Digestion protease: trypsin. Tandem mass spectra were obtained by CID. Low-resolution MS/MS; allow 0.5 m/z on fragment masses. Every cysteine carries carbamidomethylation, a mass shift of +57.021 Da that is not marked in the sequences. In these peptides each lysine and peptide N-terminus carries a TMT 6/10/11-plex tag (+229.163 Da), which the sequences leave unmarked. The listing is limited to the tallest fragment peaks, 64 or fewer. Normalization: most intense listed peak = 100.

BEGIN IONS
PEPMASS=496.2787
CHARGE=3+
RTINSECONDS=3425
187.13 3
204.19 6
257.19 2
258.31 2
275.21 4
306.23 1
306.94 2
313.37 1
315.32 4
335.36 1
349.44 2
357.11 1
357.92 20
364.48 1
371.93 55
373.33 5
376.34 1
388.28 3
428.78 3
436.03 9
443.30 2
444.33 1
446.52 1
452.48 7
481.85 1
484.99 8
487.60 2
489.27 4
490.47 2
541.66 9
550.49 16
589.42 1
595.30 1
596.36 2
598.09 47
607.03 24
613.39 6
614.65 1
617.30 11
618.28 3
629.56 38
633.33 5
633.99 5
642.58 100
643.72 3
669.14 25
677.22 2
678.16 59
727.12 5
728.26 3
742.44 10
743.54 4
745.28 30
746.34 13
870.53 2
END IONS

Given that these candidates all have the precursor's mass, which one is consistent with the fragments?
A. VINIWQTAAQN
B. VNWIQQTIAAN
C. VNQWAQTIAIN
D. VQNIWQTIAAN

Best fit: B
Match counts for b and y ions: 1 for A, 10 for B, 1 for C and 6 for D.

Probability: 0.99
Explained peaks:
ion	m/z
y2-NH3+	187.13
y2+	204.19
y3+	275.21
b4++	371.93
y4+	388.28
b5++	436.03
y5+	489.27
b7-H2O++	541.66
b7++	550.49
b8-H2O++	598.09
b8++	607.03
y6+	617.30
y6+ isotope	618.28
b3+	629.56
b9++	642.58
b10-H2O++	669.14
b10++	678.16
b4+	742.44
b4+ isotope	743.54
y7+	745.28
y7+ isotope	746.34
b5+	870.53